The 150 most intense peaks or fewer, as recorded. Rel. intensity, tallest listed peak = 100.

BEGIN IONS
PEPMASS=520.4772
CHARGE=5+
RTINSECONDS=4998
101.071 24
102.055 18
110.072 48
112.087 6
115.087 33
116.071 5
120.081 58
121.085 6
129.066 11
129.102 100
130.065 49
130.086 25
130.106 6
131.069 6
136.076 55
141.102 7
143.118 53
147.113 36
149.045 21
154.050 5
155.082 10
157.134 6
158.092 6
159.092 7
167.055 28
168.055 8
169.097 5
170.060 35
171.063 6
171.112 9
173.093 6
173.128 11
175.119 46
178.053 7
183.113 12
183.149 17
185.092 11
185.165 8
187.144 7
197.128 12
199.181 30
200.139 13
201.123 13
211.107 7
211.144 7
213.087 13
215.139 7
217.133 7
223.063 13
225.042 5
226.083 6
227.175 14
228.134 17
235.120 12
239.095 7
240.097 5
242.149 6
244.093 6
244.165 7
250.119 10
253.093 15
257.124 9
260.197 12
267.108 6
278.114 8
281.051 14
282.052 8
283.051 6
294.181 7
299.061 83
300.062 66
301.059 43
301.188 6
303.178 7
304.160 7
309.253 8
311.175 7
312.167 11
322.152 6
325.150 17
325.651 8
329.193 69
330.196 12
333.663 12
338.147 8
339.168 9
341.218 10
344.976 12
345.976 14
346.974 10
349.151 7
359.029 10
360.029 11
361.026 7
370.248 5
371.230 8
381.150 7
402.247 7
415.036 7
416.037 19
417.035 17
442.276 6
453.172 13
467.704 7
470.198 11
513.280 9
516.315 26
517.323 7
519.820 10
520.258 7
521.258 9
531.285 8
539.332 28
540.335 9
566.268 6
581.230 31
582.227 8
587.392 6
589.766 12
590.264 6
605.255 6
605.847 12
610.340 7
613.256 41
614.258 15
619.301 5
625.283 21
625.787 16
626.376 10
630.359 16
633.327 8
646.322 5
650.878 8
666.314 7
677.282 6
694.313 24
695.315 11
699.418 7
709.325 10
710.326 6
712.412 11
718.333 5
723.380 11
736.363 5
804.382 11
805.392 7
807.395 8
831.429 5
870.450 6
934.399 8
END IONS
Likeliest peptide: AEHDQLLLNYAKKESDLNGAQIK
Confidence in the match: 90%
Elemental formula: C113H184N32O38; Mass error: +1.8 ppm; Matched intensity: 23%; Bonds covered: 10 of 22; Organism: Homo sapiens; Order not shown by the fragments: A1-H3, L8-D16, G19-Q21
Explained peaks:
imm(Q): 101.071
imm(E): 102.055
imm(H): 110.072
y1-H2O: 129.102
y1-NH3: 130.086
y1-H2O M+1: 130.106
imm(Y): 136.076
y1: 147.113
a2: 173.093
y2: 260.197
b3: 338.147
y3-H2O: 370.248
y3-NH3: 371.230
b4: 453.172
y5: 516.315
y5 M+1: 517.323
b5: 581.230
b5 M+1: 582.227
b16 3+: 619.301
y6: 630.359
b6-NH3: 677.282
b6: 694.313
b6 M+1: 695.315
b7: 807.395
y15-NH3 2+: 831.429

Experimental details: The material is from Homo sapiens. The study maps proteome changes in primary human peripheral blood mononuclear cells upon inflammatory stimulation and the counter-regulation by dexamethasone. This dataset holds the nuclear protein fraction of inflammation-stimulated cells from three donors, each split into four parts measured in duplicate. Recorded for this sample: material: peripheral blood mononuclear cells; treatment: inflammatory stimulation; extract: nuclear proteins; method: Q Exactive LC-MS/MS. The protein sample was treated with trypsin for digestion. Peptide fragmentation: HCD.